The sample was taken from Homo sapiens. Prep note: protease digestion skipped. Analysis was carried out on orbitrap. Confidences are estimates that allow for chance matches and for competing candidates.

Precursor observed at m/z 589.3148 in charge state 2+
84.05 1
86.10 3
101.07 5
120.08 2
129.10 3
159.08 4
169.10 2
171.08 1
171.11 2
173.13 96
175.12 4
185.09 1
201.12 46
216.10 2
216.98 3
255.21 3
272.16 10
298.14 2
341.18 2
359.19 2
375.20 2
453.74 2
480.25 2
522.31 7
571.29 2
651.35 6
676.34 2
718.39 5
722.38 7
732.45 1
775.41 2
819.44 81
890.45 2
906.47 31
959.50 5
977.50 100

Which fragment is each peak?
175.12 -> y1 +R, 522.31 -> y4 +FVT, 651.35 -> y5 +E, 722.38 -> y6 +A, 819.44 -> y7 +P, 906.47 -> y8 +S, 453.74 -> y8^2, 977.50 -> y9 +A, 201.12 -> b2 +TV, 272.16 -> b3 +A, 359.19 -> b4 +S, 959.50 -> y9-18, 480.25 -> y9-18^2, 341.18 -> b4-18, 173.13 -> a2, 159.08 -> AS internal, 169.10 -> PA internal, 171.11 -> VA internal, 185.09 -> SP internal, 298.14 -> PAE internal, 84.05 -> imm E-18, 120.08 -> imm F

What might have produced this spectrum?
TVASPAEFVTR
Assignment confidence: 0.99

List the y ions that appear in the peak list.
y1, y4, y5, y6, y7, y8 and y9.

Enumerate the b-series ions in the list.
b2, b3 and b4.